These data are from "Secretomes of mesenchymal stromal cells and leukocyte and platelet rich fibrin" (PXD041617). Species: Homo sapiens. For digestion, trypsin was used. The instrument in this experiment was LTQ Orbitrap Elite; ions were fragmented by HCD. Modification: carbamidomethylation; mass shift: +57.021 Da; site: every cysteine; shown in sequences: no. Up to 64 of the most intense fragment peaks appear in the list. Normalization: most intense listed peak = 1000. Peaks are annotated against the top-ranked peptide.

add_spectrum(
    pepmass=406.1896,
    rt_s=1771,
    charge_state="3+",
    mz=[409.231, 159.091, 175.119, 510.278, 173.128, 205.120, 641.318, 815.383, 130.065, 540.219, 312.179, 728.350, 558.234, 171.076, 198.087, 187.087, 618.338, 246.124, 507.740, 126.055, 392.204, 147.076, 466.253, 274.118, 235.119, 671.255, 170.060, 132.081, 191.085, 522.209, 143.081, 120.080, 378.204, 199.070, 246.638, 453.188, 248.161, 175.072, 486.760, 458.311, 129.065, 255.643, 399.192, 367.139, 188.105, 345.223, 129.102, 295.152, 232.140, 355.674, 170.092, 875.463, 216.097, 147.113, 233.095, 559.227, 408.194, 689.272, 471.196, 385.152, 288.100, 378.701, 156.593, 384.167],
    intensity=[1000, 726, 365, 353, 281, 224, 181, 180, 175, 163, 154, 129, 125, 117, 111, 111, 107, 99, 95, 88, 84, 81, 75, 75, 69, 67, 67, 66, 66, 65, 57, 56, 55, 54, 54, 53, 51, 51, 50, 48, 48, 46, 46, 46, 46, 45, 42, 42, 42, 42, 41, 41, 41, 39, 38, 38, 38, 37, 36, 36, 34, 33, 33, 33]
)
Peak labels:
ion	m/z
y1	175.119
y2	312.179
y2²⁺	156.593
y3	409.231
y3²⁺	205.120
y4	510.278
y4²⁺	255.643
y5	641.318
y6	728.350
y7	815.383
y7²⁺	408.194
b2	216.097
y2-NH3	295.152
y3-NH3	392.204
y4-H2O²⁺	246.638
y6-H2O²⁺	355.674
y7-H2O²⁺	399.192
b2-H2O	198.087
b2-NH3	199.070
b3-H2O	384.167
b3-NH3	385.152
b4-H2O	471.196
b5-H2O	558.234
b6-H2O	689.272
a2	188.105
int(SS-CO)	147.076
int(SS)	175.072
int(MT)	233.095
int(PH)	235.119
int(SW-CO)	246.124
int(SW)	274.118
Imm-W	159.091
Proposed peptide: QSWSSMTPHR
Match confidence: 0.99
Modifications: none
Formula: C51H77N17O16S
Calculated monoisotopic mass: 1215.5455 Da
Neutral mass: 1215.547 Da
Peptide ends: one end was not made by the enzyme